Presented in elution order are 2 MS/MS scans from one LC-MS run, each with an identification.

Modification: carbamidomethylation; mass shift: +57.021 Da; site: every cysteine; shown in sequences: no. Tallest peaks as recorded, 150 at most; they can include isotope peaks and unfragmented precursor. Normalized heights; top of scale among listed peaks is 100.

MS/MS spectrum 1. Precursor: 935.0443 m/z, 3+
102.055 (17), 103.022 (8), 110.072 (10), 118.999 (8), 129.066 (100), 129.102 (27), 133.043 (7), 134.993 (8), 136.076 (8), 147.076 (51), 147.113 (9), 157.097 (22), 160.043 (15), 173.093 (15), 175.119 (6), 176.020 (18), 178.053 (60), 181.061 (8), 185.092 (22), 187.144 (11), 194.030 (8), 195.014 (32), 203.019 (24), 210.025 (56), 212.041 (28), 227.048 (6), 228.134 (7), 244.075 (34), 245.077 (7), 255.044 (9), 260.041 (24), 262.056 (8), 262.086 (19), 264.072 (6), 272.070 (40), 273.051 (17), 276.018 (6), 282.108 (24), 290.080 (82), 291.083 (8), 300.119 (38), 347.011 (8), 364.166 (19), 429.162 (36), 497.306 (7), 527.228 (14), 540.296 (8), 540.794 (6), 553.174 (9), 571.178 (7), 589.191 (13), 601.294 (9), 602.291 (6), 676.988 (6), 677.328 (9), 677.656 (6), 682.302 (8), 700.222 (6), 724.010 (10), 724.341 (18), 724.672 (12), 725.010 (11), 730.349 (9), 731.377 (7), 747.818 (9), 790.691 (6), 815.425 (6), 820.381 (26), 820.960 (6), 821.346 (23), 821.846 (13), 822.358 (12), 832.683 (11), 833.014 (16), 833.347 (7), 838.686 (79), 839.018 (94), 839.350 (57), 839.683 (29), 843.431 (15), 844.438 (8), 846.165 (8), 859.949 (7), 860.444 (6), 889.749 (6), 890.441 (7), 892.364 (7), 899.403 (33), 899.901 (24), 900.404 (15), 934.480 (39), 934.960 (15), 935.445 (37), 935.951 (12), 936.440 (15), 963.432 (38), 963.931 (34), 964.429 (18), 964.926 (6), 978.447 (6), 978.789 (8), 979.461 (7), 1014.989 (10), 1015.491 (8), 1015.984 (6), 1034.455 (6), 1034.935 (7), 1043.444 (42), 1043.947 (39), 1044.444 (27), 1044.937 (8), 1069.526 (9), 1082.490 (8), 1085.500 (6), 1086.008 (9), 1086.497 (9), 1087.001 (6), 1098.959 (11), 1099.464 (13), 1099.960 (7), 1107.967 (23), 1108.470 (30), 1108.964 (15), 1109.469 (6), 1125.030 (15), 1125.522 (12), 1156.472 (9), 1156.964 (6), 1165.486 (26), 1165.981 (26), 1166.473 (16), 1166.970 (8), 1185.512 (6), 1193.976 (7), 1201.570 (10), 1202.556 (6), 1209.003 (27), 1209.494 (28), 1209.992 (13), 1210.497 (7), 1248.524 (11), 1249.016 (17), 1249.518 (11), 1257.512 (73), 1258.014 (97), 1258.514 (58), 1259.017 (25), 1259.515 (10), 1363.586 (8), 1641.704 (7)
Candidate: ECPSDECGAGVFMGSHFDRHYCGK (confidence 0.99)
Monoisotopic mass: 2802.1043 Da | Intensity explained: 57% | From protein: Ubiquitin-ribosomal protein eS31 fusion protein (Rps27a, P62983) | Protein positions: 120-143
Annotated peaks: 147.113 y1; 364.166 y3; 527.228 y4; 820.381 y6; 1082.490 y8; 1363.586 y11; 682.302 y11++; 747.818 y12++; 1641.704 y13; 821.346 y13++; 899.403 y15++; 963.432 y17++; 1043.444 y18++; 1107.967 y19++; 1165.486 y20++; 1209.003 y21++; 1257.512 y22++; 838.686 y22+++; 290.080 b2; 589.191 b5; 129.102 y1-H2O; 1034.935 y18-NH3++; 1098.959 y19-H2O++; 1156.472 y20-H2O++; 1248.524 y22-H2O++; 272.070 b2-H2O; 571.178 b5-H2O; 700.222 b6-H2O; 102.055 a1; 262.086 a2; 228.134 AGV internal; 282.108 PSD-H2O internal; 300.119 PSD internal; 429.162 PSDE internal; 110.072 Imm-H; 133.043 Imm-C(cam); 136.076 Imm-Y; 291.083 b2 iso1; 821.846 y13++ iso1; 839.018 y22+++ iso1; 839.350 y22+++ iso2; 839.683 y22+++ iso3; 899.901 y15++ iso1; 900.404 y15++ iso2; 963.931 y17++ iso1; 964.429 y17++ iso2; 964.926 y17++ iso3; 1043.947 y18++ iso1; 1044.444 y18++ iso2; 1044.937 y18++ iso3; 1099.464 y19-H2O++ iso1; 1099.960 y19-H2O++ iso2; 1108.470 y19++ iso1; 1108.964 y19++ iso2; 1109.469 y19++ iso3; 1156.964 y20-H2O++ iso1; 1165.981 y20++ iso1; 1209.494 y21++ iso1; 1209.992 y21++ iso2; 1210.497 y21++ iso3; 1249.016 y22-H2O++ iso1; 1249.518 y22-H2O++ iso2; 1258.014 y22++ iso1; 1258.514 y22++ iso2; 1259.017 y22++ iso3

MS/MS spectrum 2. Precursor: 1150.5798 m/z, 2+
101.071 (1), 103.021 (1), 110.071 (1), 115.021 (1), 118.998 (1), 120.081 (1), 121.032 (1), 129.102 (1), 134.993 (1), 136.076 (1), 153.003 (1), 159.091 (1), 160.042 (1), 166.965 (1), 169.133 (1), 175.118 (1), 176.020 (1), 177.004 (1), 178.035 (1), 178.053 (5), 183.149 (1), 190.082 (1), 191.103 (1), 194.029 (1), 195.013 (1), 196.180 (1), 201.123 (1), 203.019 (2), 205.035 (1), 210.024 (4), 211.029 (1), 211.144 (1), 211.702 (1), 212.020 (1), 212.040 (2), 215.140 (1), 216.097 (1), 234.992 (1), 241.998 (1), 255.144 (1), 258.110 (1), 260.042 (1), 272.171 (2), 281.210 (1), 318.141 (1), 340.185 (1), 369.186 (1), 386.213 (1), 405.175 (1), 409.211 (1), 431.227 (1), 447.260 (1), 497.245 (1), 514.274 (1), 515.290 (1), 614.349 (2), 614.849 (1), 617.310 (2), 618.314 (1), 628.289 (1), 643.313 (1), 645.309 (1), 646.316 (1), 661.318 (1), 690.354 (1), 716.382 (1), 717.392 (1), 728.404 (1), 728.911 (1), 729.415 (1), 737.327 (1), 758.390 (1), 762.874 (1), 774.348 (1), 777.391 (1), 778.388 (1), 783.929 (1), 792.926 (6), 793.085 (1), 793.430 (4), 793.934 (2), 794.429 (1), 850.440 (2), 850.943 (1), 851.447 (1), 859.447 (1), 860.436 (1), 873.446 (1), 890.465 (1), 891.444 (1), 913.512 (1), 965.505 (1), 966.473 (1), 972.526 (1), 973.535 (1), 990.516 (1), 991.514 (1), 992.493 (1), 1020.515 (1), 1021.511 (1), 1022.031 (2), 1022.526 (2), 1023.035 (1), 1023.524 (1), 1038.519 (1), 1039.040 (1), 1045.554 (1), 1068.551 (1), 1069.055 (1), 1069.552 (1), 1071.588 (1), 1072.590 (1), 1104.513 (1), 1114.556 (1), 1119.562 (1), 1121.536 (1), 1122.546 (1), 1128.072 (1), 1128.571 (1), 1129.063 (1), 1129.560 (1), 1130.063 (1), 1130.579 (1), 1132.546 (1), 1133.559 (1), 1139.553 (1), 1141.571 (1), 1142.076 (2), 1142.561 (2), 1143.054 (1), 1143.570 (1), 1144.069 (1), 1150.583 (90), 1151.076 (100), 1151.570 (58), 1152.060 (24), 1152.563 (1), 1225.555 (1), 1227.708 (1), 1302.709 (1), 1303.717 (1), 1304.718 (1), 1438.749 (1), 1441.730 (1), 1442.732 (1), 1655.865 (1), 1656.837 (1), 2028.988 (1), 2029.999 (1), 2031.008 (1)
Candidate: AGELTEDEVERVITIMQNPR (confidence 0.99)
Monoisotopic mass: 2299.1478 Da | Intensity explained: 76%
Annotated peaks: 175.118 y1; 272.171 y2; 386.213 y3; 514.274 y4; 645.309 y5; 758.390 y6; 859.447 y7; 972.526 y8; 1071.588 y9; 1227.708 y10; 614.349 y10++; 728.404 y12++; 792.926 y13++; 850.440 y14++; 965.505 y16++; 1022.031 y17++; 258.110 b3; 1441.730 b13; 1655.865 b15; 2028.988 b18; 255.144 y2-NH3; 369.186 y3-NH3; 497.245 y4-NH3; 628.289 y5-NH3; 783.929 y13-H2O++; 762.874 b14-H2O++; 101.071 a2; 1141.571 p-H2O++; 1142.076 p-NH3++; 1150.583 p++; 614.849 y10++ iso1; 646.316 y5 iso1; 728.911 y12++ iso1; 729.415 y12++ iso2; 793.430 y13++ iso1; 793.934 y13++ iso2; 794.429 y13++ iso3; 850.943 y14++ iso1; 851.447 y14++ iso2; 973.535 y8 iso1; 1022.526 y17++ iso1; 1023.035 y17++ iso2; 1072.590 y9 iso1; 1151.076 p++ iso1; 1151.570 p++ iso2; 1442.732 b13 iso1; 2029.999 b18 iso1; 2031.008 b18 iso2

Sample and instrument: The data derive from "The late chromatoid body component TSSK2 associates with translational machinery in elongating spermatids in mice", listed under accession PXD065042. The sample analysed here came from Mus musculus. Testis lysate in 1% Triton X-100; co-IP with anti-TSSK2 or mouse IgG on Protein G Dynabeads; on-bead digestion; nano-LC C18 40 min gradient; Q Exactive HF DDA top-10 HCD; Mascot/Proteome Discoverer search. Experimental condition: strain: C57BL/6; material: testis lysate; treatment: anti-TSSK2 immunoprecipitation; extract: co-immunoprecipitation on Protein G beads. The proteins had been digested by trypsin. The peptide ions were fragmented by HCD; the mass spectrometer was Q Exactive HF.